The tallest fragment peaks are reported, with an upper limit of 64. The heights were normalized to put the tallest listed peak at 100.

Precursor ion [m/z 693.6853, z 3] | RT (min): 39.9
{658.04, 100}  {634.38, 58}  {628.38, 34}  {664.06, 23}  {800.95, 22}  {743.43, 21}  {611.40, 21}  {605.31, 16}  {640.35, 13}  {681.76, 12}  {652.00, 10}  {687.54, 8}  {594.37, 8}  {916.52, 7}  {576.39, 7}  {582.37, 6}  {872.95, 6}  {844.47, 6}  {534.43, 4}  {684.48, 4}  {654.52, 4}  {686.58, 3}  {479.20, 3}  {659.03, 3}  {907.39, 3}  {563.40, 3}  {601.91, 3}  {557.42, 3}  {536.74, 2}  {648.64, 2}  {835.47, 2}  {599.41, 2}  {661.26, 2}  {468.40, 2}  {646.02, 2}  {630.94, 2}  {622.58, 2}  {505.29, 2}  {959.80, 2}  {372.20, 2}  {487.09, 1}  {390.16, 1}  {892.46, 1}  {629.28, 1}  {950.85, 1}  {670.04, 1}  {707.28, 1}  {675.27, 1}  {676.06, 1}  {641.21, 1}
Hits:
#1 [+229.1629]-GARPGPGLHDNAIDSGSSAA (prob. 0.99)
PTMs: a TMT 6/10/11-plex tag on the N-terminus; Error: -0.2 ppm; Share of listed intensity explained: 51%; Bonds covered: 8 of 19; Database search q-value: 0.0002; Species: Mus musculus; Precursor neutral mass: 2078.034 Da; Order not shown by the fragments: G1-P4, G5-P6, G7-I13, S18-A19
Fragment matches:
ion	m/z
y6	479.20
b4	611.40
a5 or b18+++	640.35
y14++	658.04
b19+++	664.06
b13++	743.43
b14++	800.95
b15-H2O++	835.47
b15++	844.47
b16++	872.95
b17++	916.52

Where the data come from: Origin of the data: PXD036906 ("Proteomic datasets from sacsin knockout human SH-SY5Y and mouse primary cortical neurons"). Species: Mus musculus. Peptides were generated by digestion with trypsin. The peptide ions were fragmented by CID. Fragment m/z values are accurate only to about 0.5.